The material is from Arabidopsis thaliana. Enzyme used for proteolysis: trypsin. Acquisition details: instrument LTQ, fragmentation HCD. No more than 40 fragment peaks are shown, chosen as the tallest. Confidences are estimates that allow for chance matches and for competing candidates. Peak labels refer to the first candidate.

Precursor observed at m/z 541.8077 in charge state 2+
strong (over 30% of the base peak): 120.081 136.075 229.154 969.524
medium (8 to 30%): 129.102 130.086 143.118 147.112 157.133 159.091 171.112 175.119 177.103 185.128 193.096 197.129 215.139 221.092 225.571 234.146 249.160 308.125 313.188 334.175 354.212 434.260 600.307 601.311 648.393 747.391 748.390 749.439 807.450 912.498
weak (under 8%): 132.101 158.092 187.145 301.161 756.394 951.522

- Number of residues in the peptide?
  10 amino acid residues.

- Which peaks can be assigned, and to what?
  y1 at 147.112, y2 at 234.146, y4 at 434.260, y6 at 648.393, y7 at 749.439, y8 at 912.498, y9 at 969.524, b2 at 171.112, b3 at 334.175, y1-H2O at 129.102, y1-NH3 at 130.086, y9-H2O at 951.522, a2 at 143.118, internal TL-CO at 187.145, internal GY-CO at 193.096, internal TL-H2O at 197.129, internal TL at 215.139, internal GY at 221.092, imm. Y at 136.075

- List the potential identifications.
  LGYTTLSLSK 0.99

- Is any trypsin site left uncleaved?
  No.

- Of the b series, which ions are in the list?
  b2 and b3.

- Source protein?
  Dolichyl-diphosphooligosaccharide--protein glycosyltransferase 48 kDa subunit (OST48, Q944K2), residues 384 to 393 (other genes whose proteins hold it: 1).

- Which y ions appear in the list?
  y1, y2, y4, y6, y7, y8 and y9.